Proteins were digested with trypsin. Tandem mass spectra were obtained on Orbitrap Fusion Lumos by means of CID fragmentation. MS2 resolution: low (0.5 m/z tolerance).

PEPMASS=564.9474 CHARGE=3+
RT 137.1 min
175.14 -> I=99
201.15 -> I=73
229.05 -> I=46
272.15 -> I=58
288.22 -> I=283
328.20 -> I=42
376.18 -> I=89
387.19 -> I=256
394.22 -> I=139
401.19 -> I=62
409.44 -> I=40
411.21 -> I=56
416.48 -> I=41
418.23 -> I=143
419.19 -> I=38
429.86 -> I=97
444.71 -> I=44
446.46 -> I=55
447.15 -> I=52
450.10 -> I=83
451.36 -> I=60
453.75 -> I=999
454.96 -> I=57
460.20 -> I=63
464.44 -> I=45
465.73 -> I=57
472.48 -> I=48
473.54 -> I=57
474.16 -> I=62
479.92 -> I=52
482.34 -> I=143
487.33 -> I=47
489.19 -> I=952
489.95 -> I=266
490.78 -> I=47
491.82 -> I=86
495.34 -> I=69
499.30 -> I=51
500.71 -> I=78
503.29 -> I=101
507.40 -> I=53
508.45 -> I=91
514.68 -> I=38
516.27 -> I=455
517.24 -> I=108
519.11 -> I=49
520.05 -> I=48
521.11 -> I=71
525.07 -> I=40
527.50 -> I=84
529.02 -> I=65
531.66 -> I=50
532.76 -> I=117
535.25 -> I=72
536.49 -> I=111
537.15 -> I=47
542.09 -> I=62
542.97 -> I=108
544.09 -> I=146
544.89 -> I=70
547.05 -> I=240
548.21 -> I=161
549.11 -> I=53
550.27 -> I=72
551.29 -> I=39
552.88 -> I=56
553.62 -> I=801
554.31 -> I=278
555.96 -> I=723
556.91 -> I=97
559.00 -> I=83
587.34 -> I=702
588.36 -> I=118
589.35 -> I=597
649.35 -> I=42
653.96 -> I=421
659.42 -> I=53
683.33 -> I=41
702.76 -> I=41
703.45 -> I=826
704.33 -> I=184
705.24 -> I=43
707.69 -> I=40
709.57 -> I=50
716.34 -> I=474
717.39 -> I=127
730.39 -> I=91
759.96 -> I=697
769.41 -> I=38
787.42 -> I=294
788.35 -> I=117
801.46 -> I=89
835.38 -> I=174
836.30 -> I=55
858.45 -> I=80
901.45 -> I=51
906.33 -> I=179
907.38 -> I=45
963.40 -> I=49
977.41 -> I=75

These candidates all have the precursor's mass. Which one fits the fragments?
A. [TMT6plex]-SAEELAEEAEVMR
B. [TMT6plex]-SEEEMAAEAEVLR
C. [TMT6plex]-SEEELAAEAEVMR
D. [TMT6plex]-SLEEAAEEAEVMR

Answer: B
Matched b and y ions: 3 for A, 16 for B, 4 for C and 4 for D.

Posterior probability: 0.99
Ions assigned:
| m/z | ion |
|---|---|
| 175.14 | y1 |
| 288.22 | y2 |
| 387.19 | y3 |
| 394.22 | y7++ |
| 418.23 | a2 |
| 429.86 | y8++ |
| 453.75 | b6++ |
| 489.19 | b7++ |
| 495.34 | y9++ |
| 499.30 | y4-NH3 |
| 516.27 | y4 |
| 517.24 | y4 iso1 |
| 553.62 | b8++ |
| 559.00 | precursor-H2O+++ |
| 587.34 | y5 |
| 588.36 | y5 iso1 |
| 589.35 | b9++ |
| 653.96 | b10++ |
| 703.45 | b11++ |
| 716.34 | y6 |
| 717.39 | y6 iso1 |
| 759.96 | b12++ |
| 787.42 | y7 |
| 788.35 | y7 iso1 |
| 835.38 | b5 |
| 836.30 | b5 iso1 |
| 858.45 | y8 |
| 906.33 | b6 |
| 907.38 | b6 iso1 |
| 977.41 | b7 |